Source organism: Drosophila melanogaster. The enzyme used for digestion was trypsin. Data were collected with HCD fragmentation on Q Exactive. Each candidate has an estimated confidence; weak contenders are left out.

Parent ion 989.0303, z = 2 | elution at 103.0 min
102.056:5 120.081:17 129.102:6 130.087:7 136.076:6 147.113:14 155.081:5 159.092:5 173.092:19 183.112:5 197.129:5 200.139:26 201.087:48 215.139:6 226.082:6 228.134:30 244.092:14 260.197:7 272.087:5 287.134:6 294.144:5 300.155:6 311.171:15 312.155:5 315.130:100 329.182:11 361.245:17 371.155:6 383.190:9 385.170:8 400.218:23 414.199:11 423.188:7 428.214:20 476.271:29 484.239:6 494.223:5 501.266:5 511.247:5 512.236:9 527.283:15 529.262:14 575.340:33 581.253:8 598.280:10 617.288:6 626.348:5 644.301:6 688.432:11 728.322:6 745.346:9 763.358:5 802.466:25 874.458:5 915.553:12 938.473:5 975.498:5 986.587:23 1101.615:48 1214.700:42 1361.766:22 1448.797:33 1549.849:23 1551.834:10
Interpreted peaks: Imm-E at 102.06, Imm-F at 120.08, y1-H2O at 129.10, y1-NH3 at 130.09, y1 at 147.11, a2 at 173.09, internal LT-H2O at 197.13, internal NL-CO at 200.14, b2 at 201.09, internal LT at 215.14, internal EN-H2O at 226.08, internal NL at 228.13, internal EN at 244.09, y2 at 260.20, a3 at 287.13, internal IDA at 300.16, internal NLT-H2O at 311.17, b3 at 315.13, internal NLT at 329.18, y3 at 361.25, a4 at 400.22, internal DALN at 414.20, b4 at 428.21, y4 at 476.27, a5 at 501.27, b5-H2O at 511.25, b5-NH3 at 512.24, b5 at 529.26, y5 at 575.34, b6-H2O at 598.28, b7-H2O at 745.35, b7 at 763.36, y7 at 802.47, y8 at 915.55, y9 at 986.59, y10 at 1101.62, y11 at 1214.70, y12 at 1361.77, y13 at 1448.80, y14 at 1549.85
Hits:
- AENLTSFIDALNIVDTIK, probability 0.99
Formula: C88H145N21O30
Cleavages seen: 15 of 17
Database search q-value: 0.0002
Protein match: HDC10856 (HDC10856, Q4PLW3)
Protein positions: 23-40
Precursor neutral mass: 1976.046 Da